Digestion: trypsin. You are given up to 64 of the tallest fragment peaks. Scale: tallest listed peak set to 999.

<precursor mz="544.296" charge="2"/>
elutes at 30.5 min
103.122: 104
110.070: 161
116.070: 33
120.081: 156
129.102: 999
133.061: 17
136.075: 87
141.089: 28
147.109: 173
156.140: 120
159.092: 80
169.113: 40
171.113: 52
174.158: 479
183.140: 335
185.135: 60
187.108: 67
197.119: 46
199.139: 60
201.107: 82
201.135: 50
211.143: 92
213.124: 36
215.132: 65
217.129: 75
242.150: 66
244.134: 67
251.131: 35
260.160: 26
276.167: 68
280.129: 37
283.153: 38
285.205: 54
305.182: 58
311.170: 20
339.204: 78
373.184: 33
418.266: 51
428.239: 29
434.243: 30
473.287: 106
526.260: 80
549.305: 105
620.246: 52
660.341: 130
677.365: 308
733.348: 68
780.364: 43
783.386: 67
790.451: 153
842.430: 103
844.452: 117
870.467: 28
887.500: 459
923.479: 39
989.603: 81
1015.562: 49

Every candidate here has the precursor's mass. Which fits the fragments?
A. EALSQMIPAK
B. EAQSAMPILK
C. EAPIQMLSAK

EAPIQMLSAK, candidate C. Series b and y, matched ions: 1 for A, 1 for B and 6 for C.

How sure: confident
Ion assignments: 129.102 (y1-H2O), 280.129 (b3-H2O), 305.182 (y3), 339.204 (internal-PIQ), 418.266 (y4), 549.305 (y5), 660.341 (y6-NH3), 677.365 (y6), 790.451 (y7), 870.467 (y8-NH3), 887.500 (y8)